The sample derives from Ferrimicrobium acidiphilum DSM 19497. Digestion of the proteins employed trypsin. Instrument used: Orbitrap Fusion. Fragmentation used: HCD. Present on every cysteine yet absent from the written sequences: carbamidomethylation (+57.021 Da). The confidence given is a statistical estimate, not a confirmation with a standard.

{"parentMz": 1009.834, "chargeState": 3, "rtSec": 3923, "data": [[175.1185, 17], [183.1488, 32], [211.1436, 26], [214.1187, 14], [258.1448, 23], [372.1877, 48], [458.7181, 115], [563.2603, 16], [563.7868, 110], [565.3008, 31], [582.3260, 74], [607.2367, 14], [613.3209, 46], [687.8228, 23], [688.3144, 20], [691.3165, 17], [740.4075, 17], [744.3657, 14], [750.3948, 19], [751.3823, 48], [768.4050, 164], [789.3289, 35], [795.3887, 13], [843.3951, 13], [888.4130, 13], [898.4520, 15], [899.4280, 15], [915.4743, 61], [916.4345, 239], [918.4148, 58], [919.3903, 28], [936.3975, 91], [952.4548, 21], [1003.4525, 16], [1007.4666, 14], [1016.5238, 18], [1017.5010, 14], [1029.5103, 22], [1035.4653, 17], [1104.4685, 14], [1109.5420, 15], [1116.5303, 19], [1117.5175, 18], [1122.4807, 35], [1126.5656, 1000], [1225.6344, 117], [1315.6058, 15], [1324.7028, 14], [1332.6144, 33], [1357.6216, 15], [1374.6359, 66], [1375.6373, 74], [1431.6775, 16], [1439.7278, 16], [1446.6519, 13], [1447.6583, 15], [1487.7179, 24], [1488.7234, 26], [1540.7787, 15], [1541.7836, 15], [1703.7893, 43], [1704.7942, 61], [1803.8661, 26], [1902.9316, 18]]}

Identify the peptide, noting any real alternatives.
SAVNPLWFTDNELTDVVPLPQQSWDR (99%)

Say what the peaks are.
175.1185 y1; 183.1488 int. PL-CO; 211.1436 int. PL; 214.1187 int. VN; 258.1448 b3; 372.1877 b4; 458.7181 y7²⁺; 563.2603 y4; 563.7868 y9²⁺; 565.3008 b6-NH3; 582.3260 b6; 613.3209 y10²⁺; 691.3165 y5; 740.4075 a7; 750.3948 b7-H2O; 751.3823 b7-NH3; 768.4050 b7; 898.4520 b8-NH3; 915.4743 b8; 916.4345 y7; 1016.5238 b9; 1029.5103 y8; 1109.5420 y9-NH3; 1126.5656 y9; 1225.6344 y10; 1324.7028 y11; 1374.6359 b12; 1375.6373 b12 M+1; 1439.7278 y12; 1487.7179 b13; 1488.7234 b13 M+1; 1540.7787 y13; 1541.7836 y13 M+1; 1703.7893 b15; 1704.7942 b15 M+1

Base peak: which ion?
m/z 1126.5656, ion y9, the last 9 residues (PLPQQSWDR), charge 1+.

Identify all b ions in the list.
b3, b4, b6, b7, b8, b9, b12, b13 and b15.

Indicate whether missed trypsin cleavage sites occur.
None present.